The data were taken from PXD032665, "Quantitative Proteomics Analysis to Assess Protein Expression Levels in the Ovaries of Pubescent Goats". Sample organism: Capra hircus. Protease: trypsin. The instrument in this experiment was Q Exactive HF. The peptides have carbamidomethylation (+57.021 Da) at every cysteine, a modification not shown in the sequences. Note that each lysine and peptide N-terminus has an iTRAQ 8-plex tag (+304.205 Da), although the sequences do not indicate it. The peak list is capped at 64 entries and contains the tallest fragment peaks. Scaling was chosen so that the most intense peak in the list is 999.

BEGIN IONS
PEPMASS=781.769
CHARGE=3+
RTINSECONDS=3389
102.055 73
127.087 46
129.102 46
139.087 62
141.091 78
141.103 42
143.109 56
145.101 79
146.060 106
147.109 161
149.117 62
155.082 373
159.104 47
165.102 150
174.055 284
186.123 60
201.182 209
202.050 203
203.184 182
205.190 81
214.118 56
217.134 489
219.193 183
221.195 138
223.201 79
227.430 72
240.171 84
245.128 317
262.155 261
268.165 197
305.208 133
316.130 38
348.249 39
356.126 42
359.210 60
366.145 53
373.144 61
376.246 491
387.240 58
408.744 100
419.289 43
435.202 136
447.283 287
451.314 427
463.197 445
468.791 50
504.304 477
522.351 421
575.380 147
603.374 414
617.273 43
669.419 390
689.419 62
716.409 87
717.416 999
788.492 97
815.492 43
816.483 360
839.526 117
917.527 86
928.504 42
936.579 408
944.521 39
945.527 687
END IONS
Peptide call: AAGVNVEPFW[Dioxidation]PGLFAK
Confidence: 85%
Runners-up: none of these (15%)
Mods: dioxidation on W10
Explained intensity: 71%
Bond coverage: 12 of 15
Neutral mass: 2342.285 Da
Annotated peaks: 717.416 (b5) | 945.527 (b7) | 376.246 (b1) | 217.134 (int PF-CO) | 504.304 (b3) | 463.197 (int PFW[Dioxidation]) | 451.314 (y1) | 522.351 (y2) | 603.374 (b4) | 936.579 (y6) | 669.419 (y3) | 155.082 (int PG) | 816.483 (b6) | 245.128 (int PF) | 447.283 (b2) | 268.165 (int PGL) | 575.380 (a4) | 305.208 (tag ion) | 839.526 (y5) | 788.492 (a6) | 917.527 (a7) | 102.055 (E immonium) | 689.419 (a5) | 186.123 (int VN-CO) | 214.118 (int VN) | 366.145 (int FW[Dioxidation]) | 468.791 (y6^2) | 127.087 (int PG-CO) | 419.289 (a2) | 928.504 (b7-NH3) | 348.249 (a1)